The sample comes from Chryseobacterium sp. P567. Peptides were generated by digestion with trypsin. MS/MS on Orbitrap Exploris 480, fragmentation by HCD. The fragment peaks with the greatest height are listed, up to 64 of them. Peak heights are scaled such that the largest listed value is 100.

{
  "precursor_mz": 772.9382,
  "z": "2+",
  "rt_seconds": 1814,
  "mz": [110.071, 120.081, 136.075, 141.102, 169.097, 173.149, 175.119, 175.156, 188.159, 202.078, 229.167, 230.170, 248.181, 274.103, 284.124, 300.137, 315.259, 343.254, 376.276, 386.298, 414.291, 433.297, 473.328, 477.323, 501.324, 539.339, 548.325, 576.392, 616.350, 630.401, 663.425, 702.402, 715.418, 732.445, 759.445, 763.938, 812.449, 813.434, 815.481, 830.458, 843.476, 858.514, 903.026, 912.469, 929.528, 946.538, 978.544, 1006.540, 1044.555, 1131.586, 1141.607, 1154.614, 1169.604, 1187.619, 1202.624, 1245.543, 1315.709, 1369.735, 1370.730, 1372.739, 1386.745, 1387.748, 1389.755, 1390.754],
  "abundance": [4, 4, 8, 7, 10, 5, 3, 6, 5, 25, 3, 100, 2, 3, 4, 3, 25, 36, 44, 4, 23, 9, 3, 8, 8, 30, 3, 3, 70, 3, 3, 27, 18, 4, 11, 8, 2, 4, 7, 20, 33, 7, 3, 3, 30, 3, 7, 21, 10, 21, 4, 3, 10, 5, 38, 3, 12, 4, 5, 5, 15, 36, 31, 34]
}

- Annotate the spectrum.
  376.276 y1 | 539.339 y2 | 702.402 y3 | 830.458 y4 | 929.528 y5 | 1044.555 y6 | 1131.586 y7 | 1202.624 y8 | 343.254 b1 | 414.291 b2 | 501.324 b3 | 616.350 b4 | 715.418 b5 | 843.476 b6 | 1006.540 b7 | 1169.604 b8 | 812.449 y4-H2O | 813.434 y4-NH3 | 315.259 a1 | 386.298 a2 | 473.328 a3 | 815.481 a6 | 978.544 a7 | 1141.607 a8 | 763.938 parent-H2O^2+ | 274.103 int(ASD) | 136.075 Y immonium | 230.170 intact tag

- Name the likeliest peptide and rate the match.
  (tmt)-IASDVQYYK(tmt) 99%

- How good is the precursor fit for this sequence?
  Referenced to the computed m/z of 772.9399, the error is -2.2 ppm.

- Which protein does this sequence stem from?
  Radical SAM protein (AOB46_14355, A0A0N0ZW05, Chryseobacterium indologenes), residues 50 to 58 (other genes whose proteins hold it: 3).